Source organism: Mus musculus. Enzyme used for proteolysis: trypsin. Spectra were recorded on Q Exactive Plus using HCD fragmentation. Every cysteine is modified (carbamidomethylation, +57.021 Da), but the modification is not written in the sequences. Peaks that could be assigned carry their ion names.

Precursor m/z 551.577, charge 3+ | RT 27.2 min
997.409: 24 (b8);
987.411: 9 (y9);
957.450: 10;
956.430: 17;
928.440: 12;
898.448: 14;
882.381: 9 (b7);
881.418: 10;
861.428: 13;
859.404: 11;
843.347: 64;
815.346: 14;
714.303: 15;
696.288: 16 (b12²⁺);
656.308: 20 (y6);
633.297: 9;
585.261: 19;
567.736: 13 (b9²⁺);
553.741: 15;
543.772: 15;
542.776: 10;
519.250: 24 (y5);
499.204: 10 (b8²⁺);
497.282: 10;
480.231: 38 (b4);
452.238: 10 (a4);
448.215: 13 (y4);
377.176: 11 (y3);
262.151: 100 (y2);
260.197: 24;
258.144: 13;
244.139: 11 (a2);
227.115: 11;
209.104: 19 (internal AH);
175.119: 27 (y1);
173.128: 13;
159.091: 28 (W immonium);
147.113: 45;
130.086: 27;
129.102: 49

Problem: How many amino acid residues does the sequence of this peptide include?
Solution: 14 residues.

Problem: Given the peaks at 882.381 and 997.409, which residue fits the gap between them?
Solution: The gap equals 115.028 and corresponds to aspartate (D), which has a residue mass of 115.027.

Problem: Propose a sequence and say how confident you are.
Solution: RDAHWSEDHAADSR
Reliability: almost certain

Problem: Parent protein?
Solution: ADP-ribose pyrophosphatase, mitochondrial (Nudt9, Q8BVU5), residues 335 to 348.

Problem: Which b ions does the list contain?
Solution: b4, b7, b8, b9 and b12.

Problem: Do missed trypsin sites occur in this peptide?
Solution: Missed cleavage count: 1; located after R1.

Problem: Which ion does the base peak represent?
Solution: The ion at m/z 262.151 is y2, corresponding to the last 2 residues (SR), charge 1+.